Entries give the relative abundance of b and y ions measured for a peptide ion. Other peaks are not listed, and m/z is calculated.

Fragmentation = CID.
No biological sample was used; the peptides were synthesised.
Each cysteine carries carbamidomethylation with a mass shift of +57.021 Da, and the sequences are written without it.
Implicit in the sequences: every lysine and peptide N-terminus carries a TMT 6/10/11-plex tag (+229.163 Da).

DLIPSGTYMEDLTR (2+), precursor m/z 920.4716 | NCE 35
1. 345.197 = 26.0 b1
2. 389.251 = 7.0 y3
3. 458.281 = 35.0 b2
4. 504.278 = 4.0 y4
5. 543.250 = 11.0 y9^2
6. 571.365 = 43.0 b3
7. 633.320 = 1.0 y5
8. 668.418 = 1.0 b4
9. 748.377 = 1.0 y13^2
10. 755.450 = 3.0 b5
11. 764.361 = 2.0 y6
12. 812.472 = 2.0 b6
13. 927.424 = 2.0 y7
14. 1028.472 = 2.0 y8
15. 1076.583 = 2.0 b8
16. 1085.493 = 3.0 y9
17. 1172.525 = 3.0 y10
18. 1207.623 = 2.0 b9
19. 1269.578 = 100.0 y11
20. 1336.666 = 3.0 b10
21. 1382.662 = 9.0 y12
22. 1451.693 = 9.0 b11
23. 1495.746 = 7.0 y13
24. 1665.824 = 2.0 b13

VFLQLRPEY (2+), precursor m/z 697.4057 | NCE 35
1. 329.239 = 24.2 b1
2. 408.177 = 18.2 y3
3. 476.307 = 21.2 b2
4. 493.821 = 97.0 b6^2
5. 533.290 = 1.5 y8^2
6. 542.347 = 4.5 b7^2
7. 564.278 = 7.6 y4
8. 589.391 = 19.7 b3
9. 606.869 = 100.0 b8^2
10. 677.362 = 10.6 y5
11. 717.450 = 34.8 b4
12. 805.420 = 16.7 y6
13. 830.534 = 22.7 b5
14. 918.504 = 22.7 y7
15. 986.635 = 12.1 b6
16. 1065.573 = 72.7 y8

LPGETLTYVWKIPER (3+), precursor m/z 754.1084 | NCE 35
1. 343.254 = 15.0 b1
2. 401.214 = 6.0 y3
3. 497.328 = 1.0 b3
4. 514.298 = 4.0 y4
5. 529.321 = 5.0 y6^2
6. 578.856 = 3.0 y7^2
7. 626.371 = 5.0 b4
8. 660.387 = 5.0 y8^2
9. 710.911 = 3.0 y9^2
10. 727.419 = 14.0 b5
11. 767.453 = 2.0 y10^2
12. 817.977 = 9.0 y11^2
13. 840.503 = 3.0 b6
14. 871.556 = 5.0 y5
15. 874.013 = 17.0 b11^2
16. 882.498 = 2.0 y12^2
17. 911.009 = 1.0 y13^2
18. 930.555 = 14.0 b12^2
19. 941.551 = 3.0 b7
20. 959.535 = 100.0 y14^2
21. 1043.603 = 11.0 b14^2
22. 1057.636 = 9.0 y6
23. 1104.614 = 2.0 b8
24. 1156.704 = 4.0 y7
25. 1203.682 = 2.0 b9
26. 1319.767 = 2.0 y8
27. 1420.815 = 2.0 y9
28. 1763.989 = 1.0 y12

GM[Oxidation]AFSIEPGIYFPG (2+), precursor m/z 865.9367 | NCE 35
1. 320.160 = 11.0 y3
2. 434.227 = 2.0 b2
3. 483.224 = 5.0 y4
4. 505.264 = 1.0 b3
5. 596.308 = 3.0 y5
6. 652.333 = 7.0 b4
7. 653.329 = 4.0 y6
8. 739.365 = 3.0 b5
9. 750.382 = 56.0 y7
10. 879.425 = 6.0 y8
11. 981.491 = 100.0 b7
12. 1079.541 = 3.0 y10
13. 1135.566 = 5.0 b9
14. 1248.650 = 22.0 b10
15. 1411.713 = 25.0 b11
16. 1558.781 = 47.0 b12

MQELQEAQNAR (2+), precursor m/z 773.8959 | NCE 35
1. 246.156 = 4.0 y2
2. 344.672 = 2.0 y6^2
3. 360.199 = 7.0 y3
4. 361.211 = 34.0 b1
5. 488.258 = 10.0 y4
6. 489.269 = 34.0 b2
7. 559.295 = 98.0 y5
8. 593.794 = 4.0 y10^2
9. 618.312 = 88.0 b3
10. 688.337 = 28.0 y6
11. 731.396 = 51.0 b4
12. 816.396 = 34.0 y7
13. 859.455 = 52.0 b5
14. 929.480 = 69.0 y8
15. 988.497 = 100.0 b6
16. 1058.522 = 42.0 y9
17. 1059.534 = 51.0 b7
18. 1186.581 = 56.0 y10
19. 1187.593 = 45.0 b8
20. 1301.636 = 15.0 b9
21. 1372.673 = 23.0 b10

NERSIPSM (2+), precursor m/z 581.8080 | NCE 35
1. 237.090 = 19.2 y2
2. 334.143 = 92.3 y3
3. 344.213 = 26.9 b1
4. 345.684 = 3.8 y6^2
5. 358.698 = 73.1 b4^2
6. 415.240 = 69.2 b5^2
7. 447.227 = 15.4 y4
8. 463.766 = 38.5 b6^2
9. 473.256 = 50.0 b2
10. 507.283 = 100.0 b7^2
11. 629.357 = 11.5 b3
12. 690.360 = 42.3 y6
13. 716.389 = 19.2 b4
14. 819.403 = 19.2 y7
15. 829.473 = 76.9 b5
16. 1013.558 = 3.8 b7

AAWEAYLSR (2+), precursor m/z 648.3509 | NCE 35
1. 262.151 = 5.0 y2
2. 301.207 = 33.0 b1
3. 372.244 = 30.0 b2
4. 375.235 = 6.0 y3
5. 538.298 = 10.0 y4
6. 558.324 = 22.0 b3
7. 609.336 = 100.0 y5
8. 687.366 = 91.0 b4
9. 738.378 = 22.0 y6
10. 758.403 = 56.0 b5
11. 921.467 = 54.0 b6
12. 924.457 = 35.0 y7
13. 995.495 = 40.0 y8
14. 1034.551 = 36.0 b7
15. 1121.583 = 29.0 b8

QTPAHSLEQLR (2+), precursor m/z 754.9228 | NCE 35
1. 288.203 = 1.0 y2
2. 358.229 = 37.0 b1
3. 382.716 = 3.0 b5^2
4. 416.262 = 19.0 y3
5. 426.232 = 7.0 b6^2
6. 441.743 = 5.0 y7^2
7. 459.276 = 36.0 b2
8. 482.774 = 4.0 b7^2
9. 525.788 = 3.0 y9^2
10. 545.304 = 5.0 y4
11. 547.296 = 17.0 b8^2
12. 556.329 = 7.0 b3
13. 576.312 = 5.0 y10^2
14. 611.325 = 29.0 b9^2
15. 627.366 = 15.0 b4
16. 658.388 = 8.0 y5
17. 667.867 = 14.0 b10^2
18. 745.420 = 29.0 y6
19. 764.425 = 9.0 b5
20. 851.457 = 8.0 b6
21. 882.479 = 15.0 y7
22. 953.516 = 7.0 y8
23. 964.541 = 6.0 b7
24. 1050.569 = 100.0 y9
25. 1093.584 = 19.0 b8
26. 1151.617 = 41.0 y10
27. 1221.642 = 6.0 b9
28. 1334.727 = 13.0 b10